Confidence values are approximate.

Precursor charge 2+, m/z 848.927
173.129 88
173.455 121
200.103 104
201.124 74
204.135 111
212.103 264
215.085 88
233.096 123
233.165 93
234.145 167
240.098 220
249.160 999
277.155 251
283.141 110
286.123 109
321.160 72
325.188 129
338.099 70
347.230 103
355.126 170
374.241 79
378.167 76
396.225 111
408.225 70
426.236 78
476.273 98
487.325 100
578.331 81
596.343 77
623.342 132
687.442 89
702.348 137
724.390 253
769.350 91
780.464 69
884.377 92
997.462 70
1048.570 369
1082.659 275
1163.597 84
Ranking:
#1 YIEQDPNITFEISK [secure]
PTMs: none; Formula: C77H117N17O26; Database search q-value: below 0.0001; Protein's organism: Fusobacterium nucleatum; Observed mass: 1695.839 Da; Residues whose order the peaks leave open: Y1-I2, E3-Q4, P6-I8, S13-K14
Explained peaks: 249.160: a2, 1048.570: y9, 212.103: int(PN), 724.390: y6, 277.155: b2, 234.145: y2, 702.348: int(PNITFE), 623.342: y5, 325.188: int(PNI), 347.230: y3, 476.273: y4, 173.129: int(IS-CO), 1163.597: y10, 426.236: int(PNIT), 378.167: int(TFE), 201.124: int(IS)

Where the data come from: The sample was taken from Fusobacterium nucleatum subsp. nucleatum ATCC 23726. Sample conditions: strain: ATCC 23726; material: cells; genome: NZ_CP028109.1. Peptides were produced with trypsin as the protease. Spectra from Orbitrap Fusion, fragmentation method HCD.